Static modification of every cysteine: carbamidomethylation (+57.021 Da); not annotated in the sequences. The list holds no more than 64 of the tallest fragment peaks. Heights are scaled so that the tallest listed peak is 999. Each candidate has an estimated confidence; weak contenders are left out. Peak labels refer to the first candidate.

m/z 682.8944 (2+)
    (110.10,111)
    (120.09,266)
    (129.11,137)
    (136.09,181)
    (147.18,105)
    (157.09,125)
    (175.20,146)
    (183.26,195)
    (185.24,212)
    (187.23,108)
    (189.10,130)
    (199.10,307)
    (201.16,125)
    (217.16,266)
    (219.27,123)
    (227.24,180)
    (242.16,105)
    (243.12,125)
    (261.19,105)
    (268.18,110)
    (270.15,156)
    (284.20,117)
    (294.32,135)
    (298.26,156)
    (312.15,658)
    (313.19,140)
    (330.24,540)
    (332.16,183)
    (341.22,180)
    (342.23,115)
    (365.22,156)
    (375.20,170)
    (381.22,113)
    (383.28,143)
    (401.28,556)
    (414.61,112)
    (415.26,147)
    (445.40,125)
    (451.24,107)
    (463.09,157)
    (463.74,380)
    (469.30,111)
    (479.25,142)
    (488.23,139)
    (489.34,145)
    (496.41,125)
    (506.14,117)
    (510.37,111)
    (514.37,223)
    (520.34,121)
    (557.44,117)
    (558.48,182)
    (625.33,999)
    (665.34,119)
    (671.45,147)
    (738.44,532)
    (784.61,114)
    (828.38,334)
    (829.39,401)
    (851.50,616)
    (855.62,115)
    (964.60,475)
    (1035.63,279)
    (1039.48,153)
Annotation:
y1 +K: 147.18
y2 +F: 294.32
y3 +A: 365.22
y5 +PY: 625.33
y6 +L: 738.44
y7 +L: 851.50
y8 +I: 964.60
y9 +A: 1035.63
b2 +DT: 217.16
b3 +L: 330.24
b4 +A: 401.28
b5 +I: 514.37
y1-H2O: 129.11
b2-H2O: 199.10
b3-H2O: 312.15
b4-H2O: 383.28
a2: 189.10
immonium F: 120.09
immonium Y: 136.09
Candidate: DTLAILLPYAFK
Confidence: confident, 99%
Modified residues: none | Theoretical neutral mass: 1363.7751 Da | Precursor error: -0.7 ppm | Intensity explained: 50% | Bonds covered: 9 of 11 | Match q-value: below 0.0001 | Measured neutral mass: 1363.774 Da | Order not shown by the fragments: D1-T2, P8-Y9

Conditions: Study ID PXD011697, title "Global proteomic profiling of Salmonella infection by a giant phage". Sample conditions: organism: Salmonella enterica serovar Typhimurium; material: cells; medium: M9CA medium with glucose. The peptides come from proteins digested with trypsin. MS used: Orbitrap Fusion Lumos. Expect fragment mass errors of up to 0.5 m/z.